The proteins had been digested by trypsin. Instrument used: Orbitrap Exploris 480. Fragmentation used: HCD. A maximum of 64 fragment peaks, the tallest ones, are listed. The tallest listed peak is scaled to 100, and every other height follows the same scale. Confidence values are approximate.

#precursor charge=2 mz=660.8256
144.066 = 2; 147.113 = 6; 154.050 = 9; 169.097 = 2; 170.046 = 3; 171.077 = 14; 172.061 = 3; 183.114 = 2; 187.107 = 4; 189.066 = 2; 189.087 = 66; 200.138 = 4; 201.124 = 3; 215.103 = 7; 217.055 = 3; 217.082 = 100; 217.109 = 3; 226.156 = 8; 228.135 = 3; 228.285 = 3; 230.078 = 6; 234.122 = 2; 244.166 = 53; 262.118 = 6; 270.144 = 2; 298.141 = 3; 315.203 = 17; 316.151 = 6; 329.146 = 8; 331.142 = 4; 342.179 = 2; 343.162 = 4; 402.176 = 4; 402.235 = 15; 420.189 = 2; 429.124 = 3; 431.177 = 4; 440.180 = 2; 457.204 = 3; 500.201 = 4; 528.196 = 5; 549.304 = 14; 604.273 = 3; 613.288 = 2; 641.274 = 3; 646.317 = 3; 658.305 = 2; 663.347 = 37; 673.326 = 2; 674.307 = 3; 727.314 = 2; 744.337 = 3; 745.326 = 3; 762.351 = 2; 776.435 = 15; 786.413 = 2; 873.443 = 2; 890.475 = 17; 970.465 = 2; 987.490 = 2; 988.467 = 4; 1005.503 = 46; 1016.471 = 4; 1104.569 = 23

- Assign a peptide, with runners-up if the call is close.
  SEVDNINFSAPK, probability 0.99

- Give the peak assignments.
  * 217.082 = b2
* 189.087 = a2
* 244.166 = y2
* 1005.503 = y9
* 663.347 = y6
* 1104.569 = y10
* 890.475 = y8
* 315.203 = y3
* 776.435 = y7
* 402.235 = y4
* 549.304 = y5
* 226.156 = y2-H2O
* 329.146 = internal-VDN
* 215.103 = internal-VD
* 262.118 = internal-NF
* 147.113 = y1
* 316.151 = b3
* 230.078 = internal-DN
* 528.196 = b5-NH3
* 988.467 = y9-NH3
* 187.107 = internal-VD-CO
* 343.162 = internal-DNI
* 431.177 = b4
* 200.138 = internal-NI-CO
* 298.141 = b3-H2O
* 646.317 = y6-NH3
* 457.204 = internal-DNIN
* 228.135 = internal-NI
* 641.274 = b6-NH3
* 873.443 = y8-NH3
* 342.179 = internal-NIN
* 234.122 = internal-NF-CO
* 987.490 = y9-H2O
* 420.189 = internal-NFSA
* 658.305 = b6
* 169.097 = internal-AP

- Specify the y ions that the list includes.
  y1, y2, y3, y4, y5, y6, y7, y8, y9 and y10.

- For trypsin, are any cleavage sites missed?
  It has none.

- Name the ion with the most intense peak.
  The signal at m/z 217.082 corresponds to b2, namely the first 2 residues (SE), charge 1+.

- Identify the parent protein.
  Antichymotrypsin-1 (Q03383), residues 137 to 148.